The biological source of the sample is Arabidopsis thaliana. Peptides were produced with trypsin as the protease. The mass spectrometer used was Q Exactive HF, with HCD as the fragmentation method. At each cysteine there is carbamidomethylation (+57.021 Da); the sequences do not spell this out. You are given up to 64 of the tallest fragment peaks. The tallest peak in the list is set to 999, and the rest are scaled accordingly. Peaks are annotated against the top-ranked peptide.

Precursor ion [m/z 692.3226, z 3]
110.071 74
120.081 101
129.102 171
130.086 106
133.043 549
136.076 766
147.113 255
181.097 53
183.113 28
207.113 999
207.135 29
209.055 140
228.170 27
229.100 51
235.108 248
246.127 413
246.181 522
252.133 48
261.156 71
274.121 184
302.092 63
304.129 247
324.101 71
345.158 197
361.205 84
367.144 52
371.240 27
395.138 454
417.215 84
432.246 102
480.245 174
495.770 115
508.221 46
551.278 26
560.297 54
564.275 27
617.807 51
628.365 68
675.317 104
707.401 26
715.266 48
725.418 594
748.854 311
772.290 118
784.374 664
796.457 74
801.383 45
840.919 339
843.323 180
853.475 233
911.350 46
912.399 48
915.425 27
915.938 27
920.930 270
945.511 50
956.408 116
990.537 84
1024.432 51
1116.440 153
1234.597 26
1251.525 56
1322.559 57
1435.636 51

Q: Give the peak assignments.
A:
147.113,y1+ +K
246.181,y2+ +V
361.205,y3+ +D
432.246,y4+ +A
628.365,y6+ +PV
725.418,y7+ +P
796.457,y8+ +A
853.475,y9+ +G
990.537,y10+ +H
495.770,y10++
560.297,y11++ +E
1234.597,y12+ +D
617.807,y12++
675.317,y13++ +D
748.854,y14++ +F
784.374,y15++ +A
840.919,y16++ +L
920.930,y17++ +C
235.108,b2+ +AY
395.138,b3+ +C
508.221,b4+ +L
129.102,y1-H2O+
130.086,y1-NH3+
228.170,y2-H2O+
707.401,y7-H2O+
207.113,a2+
367.144,a3+
246.127,int CL-CO
274.121,int CL
324.101,int YC
345.158,int CLA
480.245,int PPVAD
110.071,imm(H)
120.081,imm(F)
133.043,imm(C(cam))
136.076,imm(Y)

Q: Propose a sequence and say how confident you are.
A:
1) AYCLAFDDEHGAPPVADVK (prob. 99%)

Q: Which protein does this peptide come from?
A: Anthranilate phosphoribosyltransferase (At1g70570, F4I5H7), residues 281 to 299; the same sequence is also encoded elsewhere (other genes: 2).

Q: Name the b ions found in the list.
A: b2, b3 and b4.

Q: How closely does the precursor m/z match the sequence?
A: A theoretical m/z of 692.3228 puts the error at -0.3 ppm.